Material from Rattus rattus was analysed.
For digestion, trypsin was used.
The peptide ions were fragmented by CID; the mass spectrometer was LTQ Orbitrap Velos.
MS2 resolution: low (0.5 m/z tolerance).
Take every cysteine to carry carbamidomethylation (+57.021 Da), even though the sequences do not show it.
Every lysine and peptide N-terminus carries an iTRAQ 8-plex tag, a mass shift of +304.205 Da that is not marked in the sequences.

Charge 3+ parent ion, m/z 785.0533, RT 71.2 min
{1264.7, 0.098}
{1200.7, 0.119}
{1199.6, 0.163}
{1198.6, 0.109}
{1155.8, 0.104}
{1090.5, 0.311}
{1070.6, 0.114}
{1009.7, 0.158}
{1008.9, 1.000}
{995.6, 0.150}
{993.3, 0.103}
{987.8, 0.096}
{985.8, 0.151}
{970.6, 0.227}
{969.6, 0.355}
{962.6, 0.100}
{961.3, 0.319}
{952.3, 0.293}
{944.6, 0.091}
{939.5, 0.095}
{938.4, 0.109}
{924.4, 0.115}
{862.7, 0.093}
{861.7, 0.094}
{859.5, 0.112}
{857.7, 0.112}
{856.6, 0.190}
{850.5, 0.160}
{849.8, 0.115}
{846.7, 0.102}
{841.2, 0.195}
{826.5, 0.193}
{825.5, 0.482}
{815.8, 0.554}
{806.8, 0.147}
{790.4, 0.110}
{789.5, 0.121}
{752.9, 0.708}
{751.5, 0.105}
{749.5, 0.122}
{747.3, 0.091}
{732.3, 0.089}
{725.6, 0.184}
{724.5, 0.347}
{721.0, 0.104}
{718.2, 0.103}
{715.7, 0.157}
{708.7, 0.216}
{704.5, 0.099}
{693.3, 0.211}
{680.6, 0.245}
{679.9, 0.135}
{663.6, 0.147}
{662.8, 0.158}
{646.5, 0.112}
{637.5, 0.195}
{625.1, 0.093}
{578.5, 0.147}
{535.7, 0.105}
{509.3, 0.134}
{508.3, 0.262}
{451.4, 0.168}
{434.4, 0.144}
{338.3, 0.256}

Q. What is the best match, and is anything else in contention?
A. CIDYITQCGLTSEGIYR
ID confidence: almost certain

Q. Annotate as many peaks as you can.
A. 338.3 is y_2; 451.4 is y_3; 508.3 is y_4; 578.5 is b_2 or y_10^2; 637.5 is y_5; 679.9 is b_8^2; 708.7 is b_9^2; 724.5 is y_6; 725.6 is y_6 isotope; 749.5 is y_13^2; 815.8 is b_11^2; 825.5 is y_7; 826.5 is y_7 isotope; 856.6 is b_4; 857.7 is b_4 isotope; 952.3 is b_14^2; 969.6 is b_5; 970.6 is b_5 isotope; 995.6 is y_9; 1008.9 is b_15^2; 1070.6 is b_6; 1090.5 is b_16^2; 1155.8 is y_10; 1198.6 is b_7

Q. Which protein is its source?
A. Arf-GAP with Rho-GAP domain, ANK repeat and PH domain-containing protein 1 (Arap1, A0A8I6AQA1, Rattus norvegicus), residues 981 to 997; number of other genes with the same peptide: 1.